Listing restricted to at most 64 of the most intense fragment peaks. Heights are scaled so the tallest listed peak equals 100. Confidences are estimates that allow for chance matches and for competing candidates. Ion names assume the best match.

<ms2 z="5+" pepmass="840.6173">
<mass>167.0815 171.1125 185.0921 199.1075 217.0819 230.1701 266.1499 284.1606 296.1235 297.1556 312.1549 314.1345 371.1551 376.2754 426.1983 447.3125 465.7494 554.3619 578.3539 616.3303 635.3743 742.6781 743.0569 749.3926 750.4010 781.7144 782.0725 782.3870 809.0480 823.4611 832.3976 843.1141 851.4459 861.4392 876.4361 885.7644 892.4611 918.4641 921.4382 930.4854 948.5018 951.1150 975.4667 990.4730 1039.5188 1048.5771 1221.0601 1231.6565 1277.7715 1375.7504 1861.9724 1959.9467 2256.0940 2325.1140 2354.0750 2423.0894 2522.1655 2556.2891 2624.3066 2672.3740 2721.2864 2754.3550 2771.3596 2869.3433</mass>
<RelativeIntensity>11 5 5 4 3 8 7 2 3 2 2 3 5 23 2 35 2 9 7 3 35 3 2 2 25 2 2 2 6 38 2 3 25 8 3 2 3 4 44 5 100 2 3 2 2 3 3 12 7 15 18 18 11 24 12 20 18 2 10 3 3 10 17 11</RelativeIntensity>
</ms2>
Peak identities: 948.5018 (y7), 921.4382 (b6), 823.4611 (b6-H3PO4), 447.3125 (y2), 635.3743 (y4), 750.4010 (y5), 851.4459 (y6), 376.2754 (y1), 2423.0894 (b18-H2O), 1959.9467 (b14-H3PO4), 2522.1655 (b19-H2O), 2771.3596 (b22-H3PO4), 1375.7504 (b8), 2354.0750 (b17), 1231.6565 (y10), 167.0815 (internal SP-H2O), 2256.0940 (b17-H3PO4), 2869.3433 (b22), 554.3619 (b3-H3PO4), 230.1701 (cleaved tag), 578.3539 (y3), 266.1499 (internal VPS-H2O), 1277.7715 (b8-H3PO4), 171.1125 (internal PT-CO), 930.4854 (y7-H2O), 185.0921 (internal SP), 371.1551 (internal PTN[Deamidated]G), 199.1075 (internal PT), 296.1235 (internal PTN[Deamidated]-H2O), 742.6781 (b16^3+), 314.1345 (internal PTN[Deamidated]), 217.0819 (internal SE), 616.3303 (y10^2+), 1221.0601 (b18^2+), 465.7494 (y7-H2O^2+), 284.1606 (internal VPS), 297.1556 (internal PAQ)
Peptide: [TMT6plex]-RVS[Phospho]GPDPK[TMT6plex]PGS[Phospho]NC[Carbamidomethyl]SPAQSVLSEVPSVPTN[Deamidated]GMAK[TMT6plex]
Estimated probability: 0.90
Mods: a TMT 6/10/11-plex tag on the N-terminus, phosphorylation on S3, a TMT 6/10/11-plex tag on K8, phosphorylation on S11, carbamidomethylation on C13, deamidation on N29 and a TMT 6/10/11-plex tag on K33
Chemical formula: C164[13C]12H293N44[15N]3O62P2S2
Calculated mass: 4198.0449 Da
Intensity explained: 81%
From protein: Ubiquitin-like modifier-activating enzyme 1 (UBA1, P22314)
Protein positions: 11-43
Species: Homo sapiens
Measured neutral mass: 4198.050 Da
Order not fixed by the main ion series: R1-D6, P7-K8, P9-A16, V19-E22, P24-V26

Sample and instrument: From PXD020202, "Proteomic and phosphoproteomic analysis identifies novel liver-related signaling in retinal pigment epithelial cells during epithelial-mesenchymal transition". Organism: Homo sapiens. Sample conditions: strain: hiPSC-derived retinal pigment epithelium (from IMR-90 fibroblast iPSCs); material: cells. Protease: trypsin. MS/MS acquired on Q Exactive. Processing: isotope clusters collapsed and converted to charge 1; other peaks left as measured.